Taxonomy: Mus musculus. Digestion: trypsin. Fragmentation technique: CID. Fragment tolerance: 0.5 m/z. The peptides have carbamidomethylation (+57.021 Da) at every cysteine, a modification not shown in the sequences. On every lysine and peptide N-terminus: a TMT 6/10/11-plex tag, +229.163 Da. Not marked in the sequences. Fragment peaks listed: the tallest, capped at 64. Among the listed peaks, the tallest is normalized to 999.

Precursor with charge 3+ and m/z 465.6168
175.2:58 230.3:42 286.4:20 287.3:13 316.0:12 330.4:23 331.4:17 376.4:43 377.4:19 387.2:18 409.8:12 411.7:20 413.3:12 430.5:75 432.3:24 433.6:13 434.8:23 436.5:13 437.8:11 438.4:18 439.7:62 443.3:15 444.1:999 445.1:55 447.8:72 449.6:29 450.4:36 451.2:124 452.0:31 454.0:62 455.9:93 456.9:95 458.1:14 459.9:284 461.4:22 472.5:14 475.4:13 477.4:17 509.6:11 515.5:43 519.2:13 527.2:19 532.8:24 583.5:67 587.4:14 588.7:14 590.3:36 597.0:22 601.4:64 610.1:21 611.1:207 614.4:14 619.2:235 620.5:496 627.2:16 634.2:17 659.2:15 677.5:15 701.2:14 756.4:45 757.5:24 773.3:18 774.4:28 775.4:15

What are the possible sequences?
1. TTSASSVKR (high)

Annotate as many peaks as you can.
y1 175.2 | p-H2O^3 459.9 | y8^2 532.8 | b4 590.3 | b8^2 611.1